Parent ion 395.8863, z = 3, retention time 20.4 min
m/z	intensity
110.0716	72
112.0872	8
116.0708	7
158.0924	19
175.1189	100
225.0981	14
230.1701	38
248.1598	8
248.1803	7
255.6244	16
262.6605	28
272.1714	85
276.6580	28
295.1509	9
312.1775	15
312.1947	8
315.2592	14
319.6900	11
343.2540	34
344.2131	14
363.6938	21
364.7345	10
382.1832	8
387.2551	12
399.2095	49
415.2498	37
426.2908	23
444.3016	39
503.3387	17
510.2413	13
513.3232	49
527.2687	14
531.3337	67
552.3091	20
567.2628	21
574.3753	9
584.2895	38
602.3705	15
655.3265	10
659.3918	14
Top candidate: (tmt)-LTSAGQSHR 0.99
Formula: C46[13C]4H85N16[15N]O16
Theoretical neutral mass: 1184.6465 Da
Intensity explained: 71%
Species: Equus caballus
Measured neutral mass: 1184.637 Da
Peaks accounted for: 110.0716 imm. H, 112.0872 imm. R-NH3, 158.0924 y(1)-NH3, 175.1189 y(1), 225.0981 internal SH, 230.1701 cleaved tag, 255.6244 y(4)-NH3²⁺, 295.1509 y(2)-NH3, 312.1775 y(2), 315.2592 a(1), 343.2540 b(1), 382.1832 y(3)-NH3, 399.2095 y(3), 426.2908 b(2)-H2O, 444.3016 b(2), 503.3387 a(3), 510.2413 y(4)-NH3, 513.3232 b(3)-H2O, 527.2687 y(4), 531.3337 b(3), 567.2628 y(5)-NH3, 574.3753 a(4), 584.2895 y(5), 602.3705 b(4), 655.3265 y(6), 659.3918 b(5)

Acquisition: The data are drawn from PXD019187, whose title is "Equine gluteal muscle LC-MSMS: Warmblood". Biological source: Equus caballus. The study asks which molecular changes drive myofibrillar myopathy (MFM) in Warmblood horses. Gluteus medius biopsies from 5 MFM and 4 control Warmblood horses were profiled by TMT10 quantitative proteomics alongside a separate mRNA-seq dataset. Sample details: strain: Warmblood; material: gluteus medius muscle; mixed groups: myofibrillar myopathy and control horses in one TMT10 set; extract: RIPA buffer protein extract, tryptic peptides. Proteolytic enzyme: trypsin. Run on Q Exactive HF.